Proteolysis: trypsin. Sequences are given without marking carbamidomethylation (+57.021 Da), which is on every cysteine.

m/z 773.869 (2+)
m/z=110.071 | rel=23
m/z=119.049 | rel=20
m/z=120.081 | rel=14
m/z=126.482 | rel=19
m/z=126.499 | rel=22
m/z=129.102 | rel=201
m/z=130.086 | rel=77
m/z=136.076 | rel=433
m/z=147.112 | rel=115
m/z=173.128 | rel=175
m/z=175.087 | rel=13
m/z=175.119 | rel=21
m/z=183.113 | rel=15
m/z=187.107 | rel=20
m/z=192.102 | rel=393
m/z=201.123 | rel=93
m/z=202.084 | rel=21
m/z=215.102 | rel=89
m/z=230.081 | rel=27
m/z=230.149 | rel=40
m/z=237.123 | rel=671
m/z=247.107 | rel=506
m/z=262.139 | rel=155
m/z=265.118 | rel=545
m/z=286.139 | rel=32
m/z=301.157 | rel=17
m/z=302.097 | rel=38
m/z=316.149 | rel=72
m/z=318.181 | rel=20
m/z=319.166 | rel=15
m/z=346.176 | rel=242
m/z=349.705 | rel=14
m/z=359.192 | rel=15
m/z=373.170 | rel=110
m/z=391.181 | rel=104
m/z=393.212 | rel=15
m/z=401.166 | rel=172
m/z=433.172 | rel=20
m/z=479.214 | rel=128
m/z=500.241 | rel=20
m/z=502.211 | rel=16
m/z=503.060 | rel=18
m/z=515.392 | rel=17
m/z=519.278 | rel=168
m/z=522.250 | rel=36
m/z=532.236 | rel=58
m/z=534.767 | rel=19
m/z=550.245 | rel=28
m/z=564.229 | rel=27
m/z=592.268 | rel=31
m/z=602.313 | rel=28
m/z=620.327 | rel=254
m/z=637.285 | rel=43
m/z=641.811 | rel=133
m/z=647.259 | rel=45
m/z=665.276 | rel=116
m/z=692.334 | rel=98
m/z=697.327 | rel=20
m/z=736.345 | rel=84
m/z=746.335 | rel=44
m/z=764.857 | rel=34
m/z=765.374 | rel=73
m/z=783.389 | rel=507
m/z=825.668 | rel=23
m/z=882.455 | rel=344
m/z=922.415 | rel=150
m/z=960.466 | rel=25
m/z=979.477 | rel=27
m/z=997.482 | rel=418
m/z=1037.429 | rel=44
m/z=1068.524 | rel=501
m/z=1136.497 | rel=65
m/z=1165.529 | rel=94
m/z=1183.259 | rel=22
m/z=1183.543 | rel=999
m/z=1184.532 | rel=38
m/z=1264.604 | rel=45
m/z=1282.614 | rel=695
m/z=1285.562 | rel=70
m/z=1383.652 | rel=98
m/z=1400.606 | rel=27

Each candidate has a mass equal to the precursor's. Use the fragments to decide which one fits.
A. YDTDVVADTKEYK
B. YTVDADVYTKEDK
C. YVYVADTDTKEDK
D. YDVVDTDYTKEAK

Final answer: B, YTVDADVYTKEDK.

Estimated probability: 0.99
Identified fragments: 147.112 [y1] | 262.139 [y2] | 391.181 [y3] | 519.278 [y4] | 620.327 [y5] | 783.389 [y6] | 882.455 [y7] | 997.482 [y8] | 1068.524 [y9] | 534.767 [y9^2+] | 1183.543 [y10] | 1282.614 [y11] | 641.811 [y11^2+] | 1383.652 [y12] | 692.334 [y12^2+] | 265.118 [b2] | 479.214 [b4] | 550.245 [b5] | 665.276 [b6] | 1400.606 [b12] | 129.102 [y1-H2O] | 130.086 [y1-NH3] | 373.170 [y3-H2O] | 602.313 [y5-H2O] | 765.374 [y6-H2O] | 979.477 [y8-H2O] | 1165.529 [y10-H2O] | 1264.604 [y11-H2O] | 247.107 [b2-H2O] | 346.176 [b3-H2O] | 532.236 [b5-H2O] | 647.259 [b6-H2O] | 746.335 [b7-H2O] | 237.123 [a2] | 637.285 [a6] | 764.857 [prec-H2O^2+] | 173.128 [internal TV-CO] | 183.113 [internal TV-H2O] | 187.107 [internal VD-CO] | 201.123 [internal TV] | 215.102 [internal VD] | 230.149 [internal TK] | 286.139 [internal VDA] | 302.097 [internal DAD] | 316.149 [internal TVD] | 359.192 [internal TKE] | 393.212 [internal YTK] | 401.166 [internal VDAD] | 136.076 [imm(Y)]